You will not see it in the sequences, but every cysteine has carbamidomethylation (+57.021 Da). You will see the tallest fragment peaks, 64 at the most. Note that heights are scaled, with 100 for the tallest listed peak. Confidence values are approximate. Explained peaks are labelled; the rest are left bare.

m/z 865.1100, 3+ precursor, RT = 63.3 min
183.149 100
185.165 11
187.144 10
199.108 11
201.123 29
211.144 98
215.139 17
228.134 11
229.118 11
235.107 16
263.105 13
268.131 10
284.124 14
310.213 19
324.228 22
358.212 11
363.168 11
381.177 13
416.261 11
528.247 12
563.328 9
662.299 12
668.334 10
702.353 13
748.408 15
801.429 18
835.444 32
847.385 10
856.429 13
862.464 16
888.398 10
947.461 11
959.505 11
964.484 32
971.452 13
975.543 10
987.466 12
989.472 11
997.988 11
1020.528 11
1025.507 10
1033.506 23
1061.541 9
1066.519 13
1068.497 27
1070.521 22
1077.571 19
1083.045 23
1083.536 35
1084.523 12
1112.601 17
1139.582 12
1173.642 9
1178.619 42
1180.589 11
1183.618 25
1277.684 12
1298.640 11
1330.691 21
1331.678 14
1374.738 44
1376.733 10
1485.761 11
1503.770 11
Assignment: no reliable match
Measured neutral mass: 2592.308 Da

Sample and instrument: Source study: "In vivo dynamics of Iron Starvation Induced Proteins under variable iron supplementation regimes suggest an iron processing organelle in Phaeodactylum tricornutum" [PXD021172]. The material is from Phaeodactylum tricornutum. Sample details: material: cells. The digest was prepared with trypsin. Source instrument: Q Exactive Plus.